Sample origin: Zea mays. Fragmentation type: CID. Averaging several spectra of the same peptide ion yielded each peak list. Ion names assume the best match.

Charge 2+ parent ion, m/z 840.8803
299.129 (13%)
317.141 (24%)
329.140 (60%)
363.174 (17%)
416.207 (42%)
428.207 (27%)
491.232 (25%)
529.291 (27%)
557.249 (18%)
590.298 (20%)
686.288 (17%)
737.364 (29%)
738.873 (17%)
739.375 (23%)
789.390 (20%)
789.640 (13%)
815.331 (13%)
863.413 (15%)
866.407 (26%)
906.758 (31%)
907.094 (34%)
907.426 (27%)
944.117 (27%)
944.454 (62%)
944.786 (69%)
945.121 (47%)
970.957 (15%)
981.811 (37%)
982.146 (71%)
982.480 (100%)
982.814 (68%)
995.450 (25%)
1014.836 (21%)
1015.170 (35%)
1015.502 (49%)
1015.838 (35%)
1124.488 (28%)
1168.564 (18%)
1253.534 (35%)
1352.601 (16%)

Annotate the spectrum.
363.174 [y3 +GMR]; 491.232 [y4 +Q]; 590.298 [y5 +V]; 737.364 [y6 +F]; 866.407 [y7 +E]; 995.450 [y8 +E]; 1124.488 [y9 +E]; 1253.534 [y10 +E]; 1352.601 [y11 +V]; 329.140 [b3 +NDV]; 428.207 [b4 +V]; 557.249 [b5 +E]; 686.288 [b6 +E]; 815.331 [b7 +E]

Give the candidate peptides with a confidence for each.
NDVVEEEEFVQGMR (confidence 0.99)

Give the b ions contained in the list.
b3, b4, b5, b6 and b7.

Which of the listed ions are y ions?
y3, y4, y5, y6, y7, y8, y9, y10 and y11.

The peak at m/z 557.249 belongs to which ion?
m/z 557.249 represents b5, namely the first 5 residues (NDVVE), charge 1+.